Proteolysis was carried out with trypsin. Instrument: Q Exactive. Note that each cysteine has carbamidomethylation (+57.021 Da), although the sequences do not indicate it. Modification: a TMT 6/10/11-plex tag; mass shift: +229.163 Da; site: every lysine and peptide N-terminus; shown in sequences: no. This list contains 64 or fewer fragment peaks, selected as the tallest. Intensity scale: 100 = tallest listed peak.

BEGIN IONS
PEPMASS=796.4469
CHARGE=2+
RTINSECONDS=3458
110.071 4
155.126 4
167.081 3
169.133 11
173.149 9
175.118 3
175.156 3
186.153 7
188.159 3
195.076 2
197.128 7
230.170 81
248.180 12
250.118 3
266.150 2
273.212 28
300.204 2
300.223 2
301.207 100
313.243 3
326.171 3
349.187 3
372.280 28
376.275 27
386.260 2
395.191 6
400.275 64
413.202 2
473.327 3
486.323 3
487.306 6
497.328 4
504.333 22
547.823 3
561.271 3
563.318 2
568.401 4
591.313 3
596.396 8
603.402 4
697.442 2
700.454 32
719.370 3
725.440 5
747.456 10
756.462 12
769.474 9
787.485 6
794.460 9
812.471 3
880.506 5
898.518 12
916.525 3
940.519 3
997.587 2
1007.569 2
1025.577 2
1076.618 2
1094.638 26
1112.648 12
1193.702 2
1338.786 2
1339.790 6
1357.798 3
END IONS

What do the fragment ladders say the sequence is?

Precursor at m/z 796.4469 and 2+, hence neutral mass 1590.879 Da.

y fragments, read from the C-terminus, starting with one water and one proton (19.018):
y1 376.275: +357.257 = K(+229.16)
y2 504.333: +128.058 = Q
y3 603.402: +99.069 = V
y4 700.454: +97.052 = P
The gap from the last y ion to the whole peptide (MH+) is 891.43, which corresponds to an unassigned stretch

Here is the b series, read from the N-terminus and starting from a proton (1.007):
b1 301.207: +300.200 = A with the terminal +229.16
b2 400.275: +99.068 = V
b3 497.328: +97.053 = P
b4 596.396: +99.068 = V
b5 725.440: +129.044 = E

From b 725.440, y 700.454 and the neutral mass: 167.00 = S(+79.97)

The peptide assignment is AVPVES(ph)PVQK, for which the calculated mass is 1590.879 Da.

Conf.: very high
Explained peaks: 301.207 b1; 230.170 tag ion; 400.275 b2; 700.454 y4; 273.212 a1; 372.280 a2; 376.275 y1; 1094.638 y8-H3PO4; 504.333 y2; 898.518 y6-H3PO4; 169.133 int(VP-CO); 747.456 parent-H3PO4++; 794.460 b6-H3PO4; 769.474 y5-H3PO4; 596.396 b4; 197.128 int(VP); 487.306 y2-NH3; 725.440 b5; 603.402 y3; 568.401 a4; 497.328 b3; 326.171 int(PVE); 486.323 y2-H2O; 547.823 y8-H3PO4++; 1193.702 y9-H3PO4; 997.587 y7-H3PO4; 697.442 a5